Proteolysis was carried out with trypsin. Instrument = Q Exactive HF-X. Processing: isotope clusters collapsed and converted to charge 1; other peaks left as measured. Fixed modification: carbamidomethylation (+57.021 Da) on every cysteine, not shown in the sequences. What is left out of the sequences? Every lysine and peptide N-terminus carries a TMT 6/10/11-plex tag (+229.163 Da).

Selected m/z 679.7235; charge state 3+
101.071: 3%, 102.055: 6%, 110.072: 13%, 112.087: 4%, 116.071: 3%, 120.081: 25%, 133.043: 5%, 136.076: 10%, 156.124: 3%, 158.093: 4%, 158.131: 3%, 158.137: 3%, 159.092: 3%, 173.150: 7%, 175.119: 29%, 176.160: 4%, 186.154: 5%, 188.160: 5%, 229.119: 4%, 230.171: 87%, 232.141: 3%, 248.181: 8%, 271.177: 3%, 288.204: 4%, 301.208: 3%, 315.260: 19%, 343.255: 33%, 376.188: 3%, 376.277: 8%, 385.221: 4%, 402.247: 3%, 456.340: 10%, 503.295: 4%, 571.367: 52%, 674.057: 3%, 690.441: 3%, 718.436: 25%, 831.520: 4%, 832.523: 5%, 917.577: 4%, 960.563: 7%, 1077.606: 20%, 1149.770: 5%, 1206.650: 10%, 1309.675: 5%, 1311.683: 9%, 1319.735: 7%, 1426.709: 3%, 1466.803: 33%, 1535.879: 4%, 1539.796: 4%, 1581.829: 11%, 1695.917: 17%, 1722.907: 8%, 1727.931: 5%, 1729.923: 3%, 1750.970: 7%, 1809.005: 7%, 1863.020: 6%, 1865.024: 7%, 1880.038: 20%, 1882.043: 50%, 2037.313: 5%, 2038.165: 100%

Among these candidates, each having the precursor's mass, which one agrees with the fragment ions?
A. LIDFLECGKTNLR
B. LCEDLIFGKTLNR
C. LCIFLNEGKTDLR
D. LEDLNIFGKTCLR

A, i.e. LIDFLECGKTNLR. Match counts for b and y ions: 16 for A, 6 for B, 4 for C and 4 for D.

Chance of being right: 0.99
Interpreted peaks:
| m/z | ion |
|---|---|
| 230.17 | tag ion |
| 571.37 | b3 |
| 1466.80 | y10 |
| 343.26 | b1 |
| 175.12 | y1 |
| 120.08 | Imm-F |
| 718.44 | b4 |
| 1077.61 | y7 |
| 315.26 | a1 |
| 1581.83 | y11 |
| 456.34 | b2 |
| 1206.65 | y8 |
| 960.56 | b6 |
| 1319.74 | y9 |
| 102.06 | Imm-E |
| 133.04 | Imm-C(cam) |
| 158.09 | y1-NH3 |
| 288.20 | y2 |
| 831.52 | b5 |
| 385.22 | y3-NH3 |
| 229.12 | internal ID |
| 503.30 | y4 |
| 112.09 | Imm-R-NH3 |
| 917.58 | y6 |
| 376.19 | internal IDF |
| 271.18 | y2-NH3 |
| 690.44 | a4 |
| 402.25 | y3 |
| 674.06 | precursor-NH3^3+ |